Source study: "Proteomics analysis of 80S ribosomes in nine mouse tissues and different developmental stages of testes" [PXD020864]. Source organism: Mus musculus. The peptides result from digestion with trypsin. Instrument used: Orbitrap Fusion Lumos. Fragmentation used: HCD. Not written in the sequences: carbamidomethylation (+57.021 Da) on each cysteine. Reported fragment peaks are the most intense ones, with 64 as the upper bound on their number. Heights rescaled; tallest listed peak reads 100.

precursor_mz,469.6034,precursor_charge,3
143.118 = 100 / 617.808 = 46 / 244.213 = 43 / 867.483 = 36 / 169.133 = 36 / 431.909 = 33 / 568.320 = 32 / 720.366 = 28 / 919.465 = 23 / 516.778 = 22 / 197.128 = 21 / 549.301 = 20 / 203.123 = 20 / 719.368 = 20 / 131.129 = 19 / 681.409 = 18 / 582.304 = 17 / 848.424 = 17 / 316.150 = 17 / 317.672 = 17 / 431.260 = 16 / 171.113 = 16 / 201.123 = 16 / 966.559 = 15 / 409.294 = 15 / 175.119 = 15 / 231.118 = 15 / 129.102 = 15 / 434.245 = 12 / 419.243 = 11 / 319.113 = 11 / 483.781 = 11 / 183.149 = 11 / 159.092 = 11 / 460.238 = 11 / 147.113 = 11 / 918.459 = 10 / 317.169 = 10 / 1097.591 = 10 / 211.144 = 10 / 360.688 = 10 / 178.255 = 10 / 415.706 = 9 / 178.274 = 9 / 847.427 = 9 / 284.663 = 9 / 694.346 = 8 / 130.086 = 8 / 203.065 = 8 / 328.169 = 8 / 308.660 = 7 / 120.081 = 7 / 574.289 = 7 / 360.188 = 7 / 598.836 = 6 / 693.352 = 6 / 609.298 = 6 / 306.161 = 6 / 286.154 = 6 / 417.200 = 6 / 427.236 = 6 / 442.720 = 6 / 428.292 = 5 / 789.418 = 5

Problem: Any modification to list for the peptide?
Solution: Negative.

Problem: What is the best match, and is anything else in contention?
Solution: LPVMVWIHGGGLK
Posterior probability: 99%
Could also be: none found

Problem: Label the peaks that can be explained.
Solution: y1 = 147.11 | y5 = 431.26 | y6 = 568.32 | y6++ = 284.66 | y7 = 681.41 | y8 = 867.48 | y8++ = 434.25 | y9 = 966.56 | y9++ = 483.78 | y10 = 1097.59 | y10++ = 549.30 | y11++ = 598.84 | y12+++ = 431.91 | b2 = 211.14 | y1-H2O = 129.10 | y1-NH3 = 130.09 | a2 = 183.15 | int. PVM = 328.17 | int. PVMV = 427.24 | W immonium = 159.09